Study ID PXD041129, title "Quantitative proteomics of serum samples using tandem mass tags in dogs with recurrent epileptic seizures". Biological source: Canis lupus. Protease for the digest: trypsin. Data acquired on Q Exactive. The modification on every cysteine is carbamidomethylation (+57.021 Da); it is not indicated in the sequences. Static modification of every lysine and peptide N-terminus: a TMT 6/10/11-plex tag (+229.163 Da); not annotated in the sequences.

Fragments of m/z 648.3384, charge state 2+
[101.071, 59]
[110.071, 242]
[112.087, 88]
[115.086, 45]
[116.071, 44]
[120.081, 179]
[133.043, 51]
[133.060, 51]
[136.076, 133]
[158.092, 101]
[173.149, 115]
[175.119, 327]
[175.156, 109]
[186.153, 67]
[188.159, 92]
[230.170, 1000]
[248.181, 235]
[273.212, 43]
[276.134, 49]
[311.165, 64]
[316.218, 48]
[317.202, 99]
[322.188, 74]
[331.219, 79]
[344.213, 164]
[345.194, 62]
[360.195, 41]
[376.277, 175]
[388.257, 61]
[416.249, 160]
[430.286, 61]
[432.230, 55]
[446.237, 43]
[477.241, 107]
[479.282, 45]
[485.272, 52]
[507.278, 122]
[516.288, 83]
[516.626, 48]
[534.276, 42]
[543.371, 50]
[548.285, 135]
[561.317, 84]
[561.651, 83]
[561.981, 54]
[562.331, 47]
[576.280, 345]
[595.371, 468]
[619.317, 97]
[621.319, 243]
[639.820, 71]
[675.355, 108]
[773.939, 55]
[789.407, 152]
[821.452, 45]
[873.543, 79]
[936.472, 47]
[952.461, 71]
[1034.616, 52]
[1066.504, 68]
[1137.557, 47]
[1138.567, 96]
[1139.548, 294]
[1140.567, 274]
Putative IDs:
* NYNPAFQGR: 98%
Modifications: only the fixed ones | Molecular formula: C55[13C]4H87N16[15N]O16 | Theoretical neutral mass: 1294.6621 Da | Matched intensity: 39% | Cleavages seen: 6 of 8 | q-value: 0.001 | Precursor neutral mass: 1294.662 Da | Termini: one end was not made by the enzyme
Peak annotations: 175.119 y(1), 360.195 y(3), 675.355 y(6), 952.461 y(8), 344.213 b(1), 507.278 b(2), 621.319 b(3), 789.407 b(5), 936.472 b(6), 158.092 y(1)-NH3, 316.218 a(1), 479.282 a(2), 639.820 prec-NH3²⁺, 101.071 immonium Q, 112.087 immonium R-NH3, 120.081 immonium F, 136.076 immonium Y, 230.170 intact tag